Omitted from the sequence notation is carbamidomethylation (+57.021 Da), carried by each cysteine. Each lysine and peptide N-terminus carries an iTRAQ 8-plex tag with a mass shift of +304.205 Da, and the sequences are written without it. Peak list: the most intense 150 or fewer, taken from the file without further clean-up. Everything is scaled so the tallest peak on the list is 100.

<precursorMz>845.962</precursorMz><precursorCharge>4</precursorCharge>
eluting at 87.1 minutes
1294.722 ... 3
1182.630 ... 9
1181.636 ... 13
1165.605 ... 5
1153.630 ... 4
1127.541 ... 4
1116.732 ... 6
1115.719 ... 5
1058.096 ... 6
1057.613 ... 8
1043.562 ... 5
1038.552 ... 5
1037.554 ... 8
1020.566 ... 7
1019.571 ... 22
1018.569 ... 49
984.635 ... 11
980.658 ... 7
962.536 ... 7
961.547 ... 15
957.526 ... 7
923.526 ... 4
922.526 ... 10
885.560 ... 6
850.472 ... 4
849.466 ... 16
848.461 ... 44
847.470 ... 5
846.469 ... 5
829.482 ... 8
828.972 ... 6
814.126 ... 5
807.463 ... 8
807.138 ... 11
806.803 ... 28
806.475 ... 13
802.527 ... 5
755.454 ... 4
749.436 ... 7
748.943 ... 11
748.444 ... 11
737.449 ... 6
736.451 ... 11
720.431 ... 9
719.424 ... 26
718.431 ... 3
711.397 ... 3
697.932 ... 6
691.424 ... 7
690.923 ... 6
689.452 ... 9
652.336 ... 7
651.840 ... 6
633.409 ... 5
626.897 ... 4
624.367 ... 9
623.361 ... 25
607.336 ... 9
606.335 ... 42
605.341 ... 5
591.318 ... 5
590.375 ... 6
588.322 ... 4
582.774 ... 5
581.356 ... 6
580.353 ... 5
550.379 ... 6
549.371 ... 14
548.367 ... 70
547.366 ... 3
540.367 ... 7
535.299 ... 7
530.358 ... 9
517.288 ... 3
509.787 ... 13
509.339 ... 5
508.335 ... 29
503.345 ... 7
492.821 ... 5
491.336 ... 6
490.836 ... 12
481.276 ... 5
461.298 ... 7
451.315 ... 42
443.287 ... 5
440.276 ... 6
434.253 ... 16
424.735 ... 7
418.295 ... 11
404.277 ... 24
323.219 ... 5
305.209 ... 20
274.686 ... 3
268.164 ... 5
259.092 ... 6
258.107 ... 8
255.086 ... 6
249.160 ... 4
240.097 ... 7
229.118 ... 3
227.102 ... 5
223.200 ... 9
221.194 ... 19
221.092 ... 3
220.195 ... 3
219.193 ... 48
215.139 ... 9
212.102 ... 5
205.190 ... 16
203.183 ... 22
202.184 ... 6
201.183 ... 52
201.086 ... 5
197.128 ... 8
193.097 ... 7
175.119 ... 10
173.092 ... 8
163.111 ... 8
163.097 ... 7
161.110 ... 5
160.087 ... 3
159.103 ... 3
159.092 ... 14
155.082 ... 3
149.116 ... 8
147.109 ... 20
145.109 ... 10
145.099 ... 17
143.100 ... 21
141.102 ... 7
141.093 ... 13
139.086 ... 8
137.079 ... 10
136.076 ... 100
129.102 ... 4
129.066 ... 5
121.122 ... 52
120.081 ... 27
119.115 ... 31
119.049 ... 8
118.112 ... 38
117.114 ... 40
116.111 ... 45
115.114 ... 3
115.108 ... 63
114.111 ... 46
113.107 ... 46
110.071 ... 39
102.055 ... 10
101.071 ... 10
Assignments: y1 +K 451.315, y2 +P 548.367, y2++ 274.686, y3 +K 980.658, y3++ 490.836, y4++ +V 540.367, y5++ +W 633.409, y6++ +E 697.932, y7++ +D 755.454, y8++ +F 828.972, y10++ +EQ 957.526, y12++ +TA 1043.562, b1 +E 434.253, b2 +T 535.299, b3 +A 606.335, b4 +I 719.424, b5 +E 848.461, b6 +L 961.547, b7 +G 1018.569, b8 +Y 1181.636, b9 +L 1294.722, y2-H2O 530.358, b2-H2O 517.288, b3-H2O 588.322, a4 691.424, a8 1153.630, immonium Q 101.071, immonium E 102.055, immonium Y 136.076, immonium W 159.092, tag ion 305.209, reporter 113.107, reporter 114.111, reporter 115.108, reporter 115.114, reporter 116.111, reporter 117.114, reporter 118.112, reporter 119.115, reporter 121.122, immonium Y isotope 137.079, y3++ isotope 491.336, y2 isotope 549.371, y2 2nd isotope 550.379, b3 isotope 607.336, b4 isotope 720.431, b5 isotope 849.466, b5 2nd isotope 850.472, b7 isotope 1019.571, b7 2nd isotope 1020.566, b8 isotope 1182.630
Best match: ETAIELGYLTAEQFDEWVKPK with an M+1 precursor
Match confidence: 0.80
Could also be: ETAIELGYLTAEQ(deam)FDEWVKPK (0.05)
Source protein: Fumarate hydratase, mitochondrial (FH, P07954)
Species: Homo sapiens
Neutral mass: 3379.819 Da (M+1 peak)

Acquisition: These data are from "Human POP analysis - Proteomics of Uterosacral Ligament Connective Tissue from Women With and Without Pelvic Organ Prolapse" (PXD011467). organism=Homo sapiens. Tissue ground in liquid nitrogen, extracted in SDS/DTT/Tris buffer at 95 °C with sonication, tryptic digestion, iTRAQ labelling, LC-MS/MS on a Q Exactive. Experimental condition: material: uterosacral ligament connective tissue. The digesting enzyme was trypsin. Instrument | Q Exactive.